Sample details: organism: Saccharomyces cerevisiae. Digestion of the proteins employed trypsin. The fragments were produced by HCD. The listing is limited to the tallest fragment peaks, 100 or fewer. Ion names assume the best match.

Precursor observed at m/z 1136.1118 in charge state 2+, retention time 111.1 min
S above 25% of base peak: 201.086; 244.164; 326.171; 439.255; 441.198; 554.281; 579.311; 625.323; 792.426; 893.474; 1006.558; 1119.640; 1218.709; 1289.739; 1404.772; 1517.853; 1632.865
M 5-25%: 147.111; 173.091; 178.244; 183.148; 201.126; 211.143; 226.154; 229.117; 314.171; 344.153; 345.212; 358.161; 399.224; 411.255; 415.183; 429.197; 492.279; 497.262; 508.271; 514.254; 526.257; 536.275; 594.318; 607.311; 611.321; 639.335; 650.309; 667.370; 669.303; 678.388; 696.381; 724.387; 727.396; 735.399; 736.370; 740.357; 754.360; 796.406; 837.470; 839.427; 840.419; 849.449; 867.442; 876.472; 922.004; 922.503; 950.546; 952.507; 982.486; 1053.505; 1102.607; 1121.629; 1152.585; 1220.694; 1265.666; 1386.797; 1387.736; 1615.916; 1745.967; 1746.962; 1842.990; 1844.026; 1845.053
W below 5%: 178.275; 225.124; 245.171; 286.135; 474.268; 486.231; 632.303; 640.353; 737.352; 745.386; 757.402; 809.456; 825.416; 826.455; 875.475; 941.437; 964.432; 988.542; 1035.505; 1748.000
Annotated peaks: y1 147.111 | a2 173.091 | int. PL-CO 183.148 | b2 201.086 | int. PL 211.143 | y2-H2O 226.154 | int. LD 229.117 | y2 244.164 | b3 314.171 | int. LDP 326.171 | y3 345.212 | int. ELD 358.161 | int. IDAV 399.224 | int. DIDA 415.183 | b4 429.197 | int. LDPL 439.255 | int. DPLD 441.198 | y4-H2O 474.268 | y4 492.279 | b5 526.257 | int. PLDID 554.281 | y5 579.311 | b6 639.335 | y6 678.388 | y7 735.399 | b7 754.360 | y8 792.426 | b8-H2O 849.449 | b8 867.442 | y9-H2O 875.475 | y9 893.474 | y18++ 922.004 | y18++ isotope 922.503 | b9 982.486 | y10-H2O 988.542 | y10 1006.558 | b10-H2O 1035.505 | b10 1053.505 | y11-NH3 1102.607 | y11 1119.640 | b11 1152.585 | y12 1218.709 | b12 1265.666 | y13 1289.739 | y14-NH3 1387.736 | y14 1404.772 | y15 1517.853 | y16 1632.865 | y17 1745.967 | y17 isotope 1746.962 | y18 1842.990
Peptide call: AELDPLDIDAVLLTGGVSFTPK
Match probability: 0.99
Chemical formula: C103H167N23O34
Cleavages seen: 20 of 21